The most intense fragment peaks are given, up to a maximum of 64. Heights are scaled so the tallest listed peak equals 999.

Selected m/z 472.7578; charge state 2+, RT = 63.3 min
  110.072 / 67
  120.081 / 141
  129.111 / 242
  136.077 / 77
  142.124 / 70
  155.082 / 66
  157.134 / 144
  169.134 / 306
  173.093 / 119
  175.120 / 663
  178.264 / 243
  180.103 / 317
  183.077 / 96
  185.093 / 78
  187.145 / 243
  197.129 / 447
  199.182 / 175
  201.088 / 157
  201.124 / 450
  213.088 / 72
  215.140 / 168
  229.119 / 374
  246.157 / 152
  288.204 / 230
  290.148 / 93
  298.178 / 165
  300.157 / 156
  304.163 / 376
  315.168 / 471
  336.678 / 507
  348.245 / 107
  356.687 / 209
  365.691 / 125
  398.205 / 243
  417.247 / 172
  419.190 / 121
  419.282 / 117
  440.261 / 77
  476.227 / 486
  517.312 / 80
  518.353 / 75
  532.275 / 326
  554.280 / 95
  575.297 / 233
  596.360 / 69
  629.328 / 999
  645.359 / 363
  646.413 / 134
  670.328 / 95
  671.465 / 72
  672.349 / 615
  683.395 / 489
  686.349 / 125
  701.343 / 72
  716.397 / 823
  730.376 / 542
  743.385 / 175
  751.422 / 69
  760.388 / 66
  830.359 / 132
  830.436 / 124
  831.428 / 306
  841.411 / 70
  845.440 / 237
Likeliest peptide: VEALIDER
Match confidence: very high
Calculated monoisotopic mass: 943.4975 Da | Matched intensity: 26% | Bond coverage: 7 of 7 | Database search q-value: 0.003 | Organism: Rhizobium etli | Neutral mass: 943.501 Da | Order taken from the database: none
Assignments: 716.397 (y6), 175.120 (y1), 201.124 (a2), 304.163 (y2), 229.119 (b2), 645.359 (y5), 532.275 (y4), 845.440 (y7), 300.157 (b3), 419.190 (y3)
Looks chimeric with: LTTPDELR, 2+, precursor 472.76. Ions: 215.140 (b2), 288.204 (y2), 417.247 (y3), 629.328 (y5), 730.376 (y6), 831.428 (y7)

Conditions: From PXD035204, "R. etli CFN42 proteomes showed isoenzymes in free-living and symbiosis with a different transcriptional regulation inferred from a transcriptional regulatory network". Sample species: Rhizobium etli CFN 42. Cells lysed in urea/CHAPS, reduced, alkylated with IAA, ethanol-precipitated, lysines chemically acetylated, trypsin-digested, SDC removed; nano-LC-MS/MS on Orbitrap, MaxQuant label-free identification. Conditions of this sample: strain: CFN42; material: bacteroids from root nodules; setting: symbiosis with Phaseolus vulgaris; time: 18 days post-inoculation. Proteolysis was carried out with trypsin. Precursors were fragmented using HCD; instrument: LTQ.